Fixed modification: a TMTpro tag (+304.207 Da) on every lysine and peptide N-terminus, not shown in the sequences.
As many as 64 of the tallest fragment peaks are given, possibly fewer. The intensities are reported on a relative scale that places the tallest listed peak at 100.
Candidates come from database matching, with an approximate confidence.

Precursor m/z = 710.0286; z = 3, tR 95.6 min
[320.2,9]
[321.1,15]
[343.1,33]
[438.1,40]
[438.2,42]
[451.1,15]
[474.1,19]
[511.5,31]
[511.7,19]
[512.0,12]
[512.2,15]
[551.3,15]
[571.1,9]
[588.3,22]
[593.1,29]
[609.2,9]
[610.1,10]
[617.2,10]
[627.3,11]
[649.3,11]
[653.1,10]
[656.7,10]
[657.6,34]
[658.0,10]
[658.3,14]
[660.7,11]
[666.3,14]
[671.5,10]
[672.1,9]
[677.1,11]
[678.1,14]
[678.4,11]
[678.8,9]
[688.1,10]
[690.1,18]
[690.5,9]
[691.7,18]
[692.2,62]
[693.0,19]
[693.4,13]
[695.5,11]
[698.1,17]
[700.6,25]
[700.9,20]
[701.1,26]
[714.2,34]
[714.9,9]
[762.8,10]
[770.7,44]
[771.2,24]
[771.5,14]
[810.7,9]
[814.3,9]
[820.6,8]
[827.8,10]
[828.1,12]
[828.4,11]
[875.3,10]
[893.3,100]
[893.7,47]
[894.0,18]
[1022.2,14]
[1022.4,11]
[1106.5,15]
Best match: EQQNAFYEILNMPNL
ID confidence: 90%
Lower-ranked matches: none found
Modified residues: only the fixed ones | Elemental formula: C89[13C]7H147N21[15N]2O29S | Calculated mass: 2127.0631 Da | Source protein: Immunoglobulin G-binding protein A (spa, P38507) | Residues: 161-175 | Order not shown by the fragments: E1-Q3, N4-A5, P13-L15
Peak annotations:
343.1  y3
438.2  b5^2
474.1  y4
571.1  y5-NH3
588.3  y5
593.1  b7^2
657.6  b8^2
690.1  b3
701.1  y6
714.2  b9^2
770.7  b10^2
814.3  y7
827.8  b11^2
875.3  b5
893.3  b12^2
1022.2  b6
1106.5  y9

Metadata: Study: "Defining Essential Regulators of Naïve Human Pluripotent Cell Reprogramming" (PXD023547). Taxonomy: Homo sapiens. Experimental condition: material: pluripotent stem cell chromatin; extract: anti-PCGF3+5 chromatin immunoprecipitation (RIME). The sample was digested using trypsin. How were the spectra acquired? On Orbitrap Fusion Lumos, using CID. Expect fragment mass errors of up to 0.5 m/z.